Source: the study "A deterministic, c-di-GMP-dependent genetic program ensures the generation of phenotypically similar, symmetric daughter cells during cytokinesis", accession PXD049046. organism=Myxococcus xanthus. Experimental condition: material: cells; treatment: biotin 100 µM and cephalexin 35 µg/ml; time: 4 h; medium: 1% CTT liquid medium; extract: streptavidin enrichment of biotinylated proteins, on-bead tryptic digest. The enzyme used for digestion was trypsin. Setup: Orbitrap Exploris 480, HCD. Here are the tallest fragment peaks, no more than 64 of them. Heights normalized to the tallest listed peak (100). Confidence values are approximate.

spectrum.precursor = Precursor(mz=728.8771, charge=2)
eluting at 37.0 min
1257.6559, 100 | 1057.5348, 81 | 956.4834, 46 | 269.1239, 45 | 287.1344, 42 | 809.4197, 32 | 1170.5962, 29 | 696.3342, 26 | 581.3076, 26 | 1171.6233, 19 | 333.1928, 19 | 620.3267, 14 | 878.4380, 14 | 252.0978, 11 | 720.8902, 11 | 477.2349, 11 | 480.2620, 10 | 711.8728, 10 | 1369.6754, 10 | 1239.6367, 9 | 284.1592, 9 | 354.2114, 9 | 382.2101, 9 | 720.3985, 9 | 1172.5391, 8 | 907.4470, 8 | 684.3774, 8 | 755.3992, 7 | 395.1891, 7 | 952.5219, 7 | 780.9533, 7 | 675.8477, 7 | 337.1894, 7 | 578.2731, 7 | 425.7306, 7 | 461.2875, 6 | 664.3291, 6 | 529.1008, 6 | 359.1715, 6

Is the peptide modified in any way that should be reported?
No modifications to list.

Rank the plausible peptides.
AQSLTFLDTFWK (99%)

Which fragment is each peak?
269.1239 b3-H2O+, 287.1344 b3+, 333.1928 y2+, 382.2101 b4-H2O+, 477.2349 TFLD internal, 480.2620 y3+, 581.3076 y4+, 620.3267 y10-H2O++, 696.3342 y5+, 809.4197 y6+, 956.4834 y7+, 1057.5348 y8+, 1239.6367 y10-H2O+, 1257.6559 y10+

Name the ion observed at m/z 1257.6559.
The ion observed at m/z 1257.6559 is y10+. It represents the last 10 residues (SLTFLDTFWK), charge 1+.

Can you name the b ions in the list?
b3.